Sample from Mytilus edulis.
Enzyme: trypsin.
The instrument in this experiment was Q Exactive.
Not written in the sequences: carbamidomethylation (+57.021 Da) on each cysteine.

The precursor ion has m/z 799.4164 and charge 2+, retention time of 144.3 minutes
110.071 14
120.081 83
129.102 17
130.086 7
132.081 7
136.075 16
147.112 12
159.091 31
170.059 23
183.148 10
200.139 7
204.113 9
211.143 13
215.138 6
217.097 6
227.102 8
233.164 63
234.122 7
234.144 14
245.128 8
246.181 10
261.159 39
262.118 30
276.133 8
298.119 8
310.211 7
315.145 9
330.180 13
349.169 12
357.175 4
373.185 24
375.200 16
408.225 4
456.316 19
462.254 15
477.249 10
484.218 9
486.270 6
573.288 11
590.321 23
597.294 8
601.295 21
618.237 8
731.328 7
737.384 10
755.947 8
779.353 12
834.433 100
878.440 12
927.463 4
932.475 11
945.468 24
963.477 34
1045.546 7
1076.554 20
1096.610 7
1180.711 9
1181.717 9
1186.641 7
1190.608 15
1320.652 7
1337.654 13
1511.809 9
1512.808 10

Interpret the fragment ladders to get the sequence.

The neutral mass is 1596.818 Da for the 2+ precursor at m/z 799.4164.

y ladder from the C-terminus, baseline water + proton = 19.018:
y1 147.112: +128.094 = K
y2 234.144: +87.032 = S
y3 349.169: +115.025 = D
y4 462.254: +113.085 = L/I
y5 590.321: +128.067 = Q
y6 737.384: +147.063 = F
y7 834.433: +97.049 = P
y8 963.477: +129.044 = E
y9 1076.554: +113.077 = L/I
y10 1190.608: +114.054 = N
Last y ion to MH+: 407.22 = an unassigned stretch

For the b series, read from the N-terminus and start from a proton (1.007):
b2 261.159: +260.152 = tentatively F + L/I, order unknown
b3 408.225: +147.066 = F

Putting the steps together: <260.152>FNLEPFQLDSK. This is not a full sequence. Mass does not tell L from I, so L stands for either.

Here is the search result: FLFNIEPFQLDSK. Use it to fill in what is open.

The gap of 260.152 is FL, calculated 260.152.
Whole peptide: calculated 1596.819 Da, measured 1596.818.

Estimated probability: 0.99
Matched peaks:
ion	m/z
immonium F	120.081
y1-H2O	129.102
y1-NH3	130.086
y1	147.112
internal EP	227.102
a2	233.164
internal FN-CO	234.122
y2	234.144
internal PF	245.128
b2	261.159
internal FN	262.118
internal FQ	276.133
y3	349.169
internal NIE	357.175
internal PFQ	373.185
internal LFN	375.200
b3	408.225
y4	462.254
internal PFQL	486.270
y5-NH3	573.288
y5	590.321
internal PFQLD	601.295
y6	737.384
y7	834.433
y8-H2O	945.468
y8	963.477
y9	1076.554
y10	1190.608
y11-NH3	1320.652
y11	1337.654